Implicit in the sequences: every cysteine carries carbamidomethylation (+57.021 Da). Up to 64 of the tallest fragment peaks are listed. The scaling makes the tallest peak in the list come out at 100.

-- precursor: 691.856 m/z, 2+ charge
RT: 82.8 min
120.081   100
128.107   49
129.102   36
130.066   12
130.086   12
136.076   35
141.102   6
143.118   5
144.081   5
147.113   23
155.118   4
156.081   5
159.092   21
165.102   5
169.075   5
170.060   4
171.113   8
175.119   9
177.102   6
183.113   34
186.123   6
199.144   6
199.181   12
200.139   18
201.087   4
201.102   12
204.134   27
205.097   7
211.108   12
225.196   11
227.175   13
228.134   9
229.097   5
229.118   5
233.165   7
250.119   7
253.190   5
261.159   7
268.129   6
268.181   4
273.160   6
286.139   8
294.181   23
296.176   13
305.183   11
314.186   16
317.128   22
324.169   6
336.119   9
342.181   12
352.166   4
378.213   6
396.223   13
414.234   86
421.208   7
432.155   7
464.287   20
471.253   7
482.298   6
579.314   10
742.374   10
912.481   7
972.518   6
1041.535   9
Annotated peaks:
ion	m/z
y1+ +K	147.113
y2+ +F	294.181
y4+ +GI	464.287
y5+ +D	579.314
y6+ +Y	742.374
y8+ +AV	912.481
b2+ +[Acetyl]-IW	342.181
y1-H2O+	129.102
y1-NH3+	130.086
b2-H2O+	324.169
a1+	128.107
a2+	314.186
internal DGI	286.139
internal YDG	336.119
Imm-F	120.081
Imm-Y	136.076
Imm-W	159.092
Assignment: [Acetyl]-IWEAVYDGIFK, probable
Modifications: acetylation on the N-terminus | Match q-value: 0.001 | Species: Treponema denticola | Order taken from the database: I1-W2, A4-V5, G8-I9

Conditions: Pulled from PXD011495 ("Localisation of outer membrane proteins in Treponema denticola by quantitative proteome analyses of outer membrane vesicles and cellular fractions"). The sample derives from Treponema denticola ATCC 35405. The sample: strain: ATCC 35405. The peptides result from digestion with trypsin. The mass spectrometer was Q Exactive.